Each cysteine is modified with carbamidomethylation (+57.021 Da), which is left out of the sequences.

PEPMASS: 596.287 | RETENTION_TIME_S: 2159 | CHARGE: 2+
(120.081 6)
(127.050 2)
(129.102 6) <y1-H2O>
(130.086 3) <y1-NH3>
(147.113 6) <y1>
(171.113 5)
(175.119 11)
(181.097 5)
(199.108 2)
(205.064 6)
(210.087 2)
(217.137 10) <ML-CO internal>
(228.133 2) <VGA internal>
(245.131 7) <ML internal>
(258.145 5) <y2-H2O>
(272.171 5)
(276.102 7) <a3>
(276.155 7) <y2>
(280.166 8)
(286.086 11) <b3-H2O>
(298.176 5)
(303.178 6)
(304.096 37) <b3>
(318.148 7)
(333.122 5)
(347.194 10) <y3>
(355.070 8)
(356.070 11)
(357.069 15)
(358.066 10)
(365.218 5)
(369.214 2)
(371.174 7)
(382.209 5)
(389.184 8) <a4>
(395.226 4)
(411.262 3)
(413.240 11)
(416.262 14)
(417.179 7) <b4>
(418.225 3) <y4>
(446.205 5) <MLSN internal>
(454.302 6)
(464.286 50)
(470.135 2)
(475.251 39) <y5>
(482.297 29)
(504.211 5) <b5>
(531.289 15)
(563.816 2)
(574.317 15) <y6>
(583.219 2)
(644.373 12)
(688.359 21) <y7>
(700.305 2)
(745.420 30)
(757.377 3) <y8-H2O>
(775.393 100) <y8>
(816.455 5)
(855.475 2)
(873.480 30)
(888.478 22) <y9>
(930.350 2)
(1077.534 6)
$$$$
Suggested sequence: GDMLSNVGAAEK
Match probability: 0.99
Calculated monoisotopic mass: 1190.5601 Da | Share of listed intensity explained: 48% | Bonds covered: 9 of 11 | Source protein: Antigen peptide transporter 2 (TAP2, Q03519)

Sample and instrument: The origin of the sample is Homo sapiens. Fragmentation method: HCD.